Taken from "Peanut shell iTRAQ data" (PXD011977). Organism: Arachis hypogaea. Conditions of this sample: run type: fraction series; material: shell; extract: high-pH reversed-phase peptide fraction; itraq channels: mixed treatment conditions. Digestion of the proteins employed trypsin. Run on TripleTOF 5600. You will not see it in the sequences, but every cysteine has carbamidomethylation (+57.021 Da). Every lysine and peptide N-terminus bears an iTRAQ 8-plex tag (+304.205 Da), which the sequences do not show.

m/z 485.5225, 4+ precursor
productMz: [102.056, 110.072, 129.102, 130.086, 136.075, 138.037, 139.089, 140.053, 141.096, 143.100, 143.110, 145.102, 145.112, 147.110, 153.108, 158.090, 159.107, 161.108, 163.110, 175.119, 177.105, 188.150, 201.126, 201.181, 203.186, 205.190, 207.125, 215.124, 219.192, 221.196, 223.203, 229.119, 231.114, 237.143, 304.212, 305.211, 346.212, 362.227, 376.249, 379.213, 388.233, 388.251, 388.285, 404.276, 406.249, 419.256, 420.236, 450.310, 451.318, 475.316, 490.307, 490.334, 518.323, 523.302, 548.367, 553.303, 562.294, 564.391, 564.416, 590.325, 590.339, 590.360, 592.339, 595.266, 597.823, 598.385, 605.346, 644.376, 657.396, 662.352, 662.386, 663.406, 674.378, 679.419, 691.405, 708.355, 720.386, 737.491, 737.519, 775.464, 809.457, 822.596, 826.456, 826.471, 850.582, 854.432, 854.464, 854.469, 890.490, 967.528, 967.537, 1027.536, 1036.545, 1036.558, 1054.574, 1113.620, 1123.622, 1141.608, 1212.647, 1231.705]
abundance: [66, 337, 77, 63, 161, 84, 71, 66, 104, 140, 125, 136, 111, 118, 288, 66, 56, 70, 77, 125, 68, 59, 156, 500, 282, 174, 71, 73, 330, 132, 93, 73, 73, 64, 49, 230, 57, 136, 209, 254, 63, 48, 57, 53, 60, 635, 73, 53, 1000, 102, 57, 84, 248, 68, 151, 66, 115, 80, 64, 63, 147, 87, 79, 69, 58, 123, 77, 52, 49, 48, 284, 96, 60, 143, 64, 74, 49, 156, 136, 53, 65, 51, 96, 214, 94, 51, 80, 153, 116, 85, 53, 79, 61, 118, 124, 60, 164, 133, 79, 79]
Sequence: RETYLSSAEFK 0.99
Modified residues: only the fixed ones
Calculated monoisotopic mass: 1938.0672 Da
Precursor mass error: -3.2 ppm
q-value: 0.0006
Organism: Arachis hypogaea
Assigned peaks: 451.32 = y1 | 598.39 = y2 | 590.36 = b2 | 691.41 = b3 | 346.21 = b3(2+) | 854.47 = b4 | 967.54 = b5 | 1054.57 = b6 | 1141.61 = b7 | 1212.65 = b8 | 674.38 = b3-17 | 1036.56 = b6-18 | 1123.62 = b7-18 | 562.29 = b7-18(2+) | 597.82 = b8-18(2+) | 662.35 = b9-18(2+) | 663.41 = a3 | 826.47 = a4 | 1113.62 = a7 | 102.06 = imm E | 136.08 = imm Y | 305.21 = cleaved tag